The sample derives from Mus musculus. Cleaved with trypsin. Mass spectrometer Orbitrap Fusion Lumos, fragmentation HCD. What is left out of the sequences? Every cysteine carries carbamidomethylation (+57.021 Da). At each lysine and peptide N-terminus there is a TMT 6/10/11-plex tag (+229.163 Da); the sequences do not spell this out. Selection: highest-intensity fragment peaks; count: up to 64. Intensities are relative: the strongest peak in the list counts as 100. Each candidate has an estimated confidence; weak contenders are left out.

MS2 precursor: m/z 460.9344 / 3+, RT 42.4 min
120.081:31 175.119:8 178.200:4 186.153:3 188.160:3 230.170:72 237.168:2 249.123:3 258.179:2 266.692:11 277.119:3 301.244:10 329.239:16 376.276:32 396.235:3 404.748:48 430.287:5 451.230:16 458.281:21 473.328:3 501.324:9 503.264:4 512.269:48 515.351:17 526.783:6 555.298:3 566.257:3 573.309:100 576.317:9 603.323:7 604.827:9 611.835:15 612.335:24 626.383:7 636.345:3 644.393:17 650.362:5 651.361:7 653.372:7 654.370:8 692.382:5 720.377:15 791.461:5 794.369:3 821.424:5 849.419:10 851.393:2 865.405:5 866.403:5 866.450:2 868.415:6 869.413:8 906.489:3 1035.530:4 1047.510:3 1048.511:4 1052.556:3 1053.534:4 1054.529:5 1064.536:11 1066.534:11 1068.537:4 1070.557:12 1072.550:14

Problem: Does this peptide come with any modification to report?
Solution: No modifications to list.

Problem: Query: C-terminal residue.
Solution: The residue is lysine (K).

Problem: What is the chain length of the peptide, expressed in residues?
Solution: 7 residues in total.

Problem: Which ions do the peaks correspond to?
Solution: b3 = 573.309, cleaved tag = 230.170, y4 2+ = 404.748, y1 = 376.276, imm(F) = 120.081, b2 = 458.281, y2-NH3 = 515.351, y3-NH3 = 644.393, b1 = 329.239, b4 = 720.377, y2 2+ = 266.692, a1 = 301.244, b5 = 849.419, y6 2+ = 526.783, a4 = 692.382, a2 = 430.287, y4-NH3 = 791.461, a5 = 821.424, y6-NH3 = 1035.530, b6 2+ = 503.264, FE-CO internal = 249.123, y4-NH3 2+ = 396.235, y6 = 1052.556, FE internal = 277.119, y5-NH3 = 906.489, b3-H2O = 555.298, y2-NH3 2+ = 258.179

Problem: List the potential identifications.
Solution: VEDFERK 0.99

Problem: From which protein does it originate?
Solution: Ectonucleoside triphosphate diphosphohydrolase 5 (Entpd5, Q9WUZ9), residues 351 to 357.

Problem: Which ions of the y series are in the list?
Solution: y1, y2, y4 and y6.

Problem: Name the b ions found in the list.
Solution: b1, b2, b3, b4, b5 and b6.

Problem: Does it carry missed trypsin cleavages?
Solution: The number of missed sites is 1: after R6.